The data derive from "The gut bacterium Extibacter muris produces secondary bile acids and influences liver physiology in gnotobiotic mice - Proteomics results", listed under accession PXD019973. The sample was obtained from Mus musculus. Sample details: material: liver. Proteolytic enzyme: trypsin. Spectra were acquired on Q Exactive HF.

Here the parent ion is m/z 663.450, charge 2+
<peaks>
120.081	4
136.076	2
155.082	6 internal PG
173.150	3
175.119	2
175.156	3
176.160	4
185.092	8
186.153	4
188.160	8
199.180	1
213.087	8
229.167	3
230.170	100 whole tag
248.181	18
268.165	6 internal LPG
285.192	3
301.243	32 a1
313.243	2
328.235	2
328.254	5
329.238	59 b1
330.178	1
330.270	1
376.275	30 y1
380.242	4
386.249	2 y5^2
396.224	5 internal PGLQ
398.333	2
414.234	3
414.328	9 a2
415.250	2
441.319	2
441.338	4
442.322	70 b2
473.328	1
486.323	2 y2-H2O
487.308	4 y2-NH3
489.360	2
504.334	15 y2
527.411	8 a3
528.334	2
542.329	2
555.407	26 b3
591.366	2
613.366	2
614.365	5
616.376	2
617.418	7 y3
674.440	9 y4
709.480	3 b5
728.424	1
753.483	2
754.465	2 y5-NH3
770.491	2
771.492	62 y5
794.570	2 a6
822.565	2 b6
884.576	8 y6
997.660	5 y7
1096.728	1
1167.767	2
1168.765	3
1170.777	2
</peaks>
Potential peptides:
* (tmt)-VLLPGLQK(tmt) (almost certain)
Modifications: a TMT 6/10/11-plex tag on the N-terminus and a TMT 6/10/11-plex tag on K8
Theoretical neutral mass: 1324.8848 Da
Explained intensity: 78%
Backbone bonds with an ion: 7 of 7
Taxon: Mus musculus
Residues whose order the peaks leave open: none